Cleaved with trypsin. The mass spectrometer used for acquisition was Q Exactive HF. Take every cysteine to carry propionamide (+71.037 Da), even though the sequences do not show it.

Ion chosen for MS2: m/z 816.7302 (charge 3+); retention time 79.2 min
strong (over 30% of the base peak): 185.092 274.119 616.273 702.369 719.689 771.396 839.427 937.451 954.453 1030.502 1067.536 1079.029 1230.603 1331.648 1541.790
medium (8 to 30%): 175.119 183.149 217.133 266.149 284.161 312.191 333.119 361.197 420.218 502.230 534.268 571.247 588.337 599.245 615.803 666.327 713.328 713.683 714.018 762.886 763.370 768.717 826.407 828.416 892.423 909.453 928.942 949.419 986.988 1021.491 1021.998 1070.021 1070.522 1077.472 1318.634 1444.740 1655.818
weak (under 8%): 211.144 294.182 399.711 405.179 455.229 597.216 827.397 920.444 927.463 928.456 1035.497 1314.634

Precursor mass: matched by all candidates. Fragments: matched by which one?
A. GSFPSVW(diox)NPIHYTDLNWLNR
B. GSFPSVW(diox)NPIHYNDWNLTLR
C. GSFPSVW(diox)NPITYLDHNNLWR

Answer: C

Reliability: strong
Assigned peaks:
| m/z | ion |
|---|---|
| 175.119 | y_1 |
| 183.149 | int PI-CO |
| 185.092 | int PS |
| 211.144 | int PI |
| 266.149 | int PSV-H2O |
| 274.119 | b_3-H2O |
| 284.161 | int PSV |
| 294.182 | int PIT-H2O |
| 312.191 | int PIT |
| 333.119 | int W(diox)N |
| 361.197 | y_2 |
| 405.179 | int SVW(diox) |
| 420.218 | y_6++ |
| 502.230 | int PSVW(diox) |
| 534.268 | y_8++ |
| 588.337 | int PITYL |
| 615.803 | y_9++ |
| 616.273 | int PSVW(diox)N |
| 666.327 | y_10++ |
| 702.369 | y_5 |
| 713.328 | int PSVW(diox)NP |
| 719.689 | y_17+++ |
| 762.886 | y_12-NH3++ |
| 771.396 | y_12++ |
| 828.416 | y_13++ |
| 839.427 | y_6 |
| 928.456 | y_14-H2O++ |
| 928.942 | y_14-NH3++ |
| 937.451 | y_14++ |
| 954.453 | y_7 |
| 986.988 | y_15++ |
| 1021.491 | y_16-H2O++ |
| 1021.998 | y_16-NH3++ |
| 1030.502 | y_16++ |
| 1035.497 | b_18-H2O++ |
| 1067.536 | y_8 |
| 1070.021 | y_17-H2O++ |
| 1070.522 | y_17-NH3++ |
| 1079.029 | y_17++ |
| 1230.603 | y_9 |
| 1314.634 | y_10-NH3 |
| 1331.648 | y_10 |
| 1444.740 | y_11 |
| 1541.790 | y_12 |
| 1655.818 | y_13 |